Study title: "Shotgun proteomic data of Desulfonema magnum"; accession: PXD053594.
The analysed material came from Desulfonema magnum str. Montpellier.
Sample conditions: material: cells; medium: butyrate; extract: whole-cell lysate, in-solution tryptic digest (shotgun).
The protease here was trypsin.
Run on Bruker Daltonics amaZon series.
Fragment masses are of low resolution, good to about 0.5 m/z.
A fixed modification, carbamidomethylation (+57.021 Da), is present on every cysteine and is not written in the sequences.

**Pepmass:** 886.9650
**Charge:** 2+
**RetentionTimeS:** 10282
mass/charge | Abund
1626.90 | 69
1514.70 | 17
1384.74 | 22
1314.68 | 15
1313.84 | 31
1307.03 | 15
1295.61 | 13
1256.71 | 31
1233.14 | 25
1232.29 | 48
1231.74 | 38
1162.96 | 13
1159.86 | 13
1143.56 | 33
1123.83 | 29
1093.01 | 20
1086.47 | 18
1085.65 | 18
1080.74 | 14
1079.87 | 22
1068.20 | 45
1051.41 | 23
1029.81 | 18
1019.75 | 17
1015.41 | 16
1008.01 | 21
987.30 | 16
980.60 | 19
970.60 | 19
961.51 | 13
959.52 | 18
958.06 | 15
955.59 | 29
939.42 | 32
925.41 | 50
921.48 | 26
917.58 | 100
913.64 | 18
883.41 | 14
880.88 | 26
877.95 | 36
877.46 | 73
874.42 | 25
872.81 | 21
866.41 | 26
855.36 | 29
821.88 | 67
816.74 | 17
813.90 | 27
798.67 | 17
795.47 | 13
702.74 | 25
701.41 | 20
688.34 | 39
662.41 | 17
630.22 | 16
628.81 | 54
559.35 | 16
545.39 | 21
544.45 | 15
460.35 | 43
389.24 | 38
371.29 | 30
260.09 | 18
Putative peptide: EEILEEITQEVAEIK (0.99)
PTMs: none
Molecular formula: C77H129N17O30
Bonds covered: 7 of 14
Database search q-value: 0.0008
Measured neutral mass: 1771.915 Da
Stretches of unproven order: E1-I3, L4-I7, T8-Q9, E13-I14
Assigned peaks: 917.58 -> y8; 877.46 -> parent-H2O(2+); 1626.90 -> b14; 460.35 -> y4; 688.34 -> y6; 389.24 -> y3; 1313.84 -> b11; 371.29 -> y3-H2O; 1384.74 -> b12; 701.41 -> y12(2+); 1085.65 -> b9; 559.35 -> y5; 1314.68 -> b11+i; 1295.61 -> b11-H2O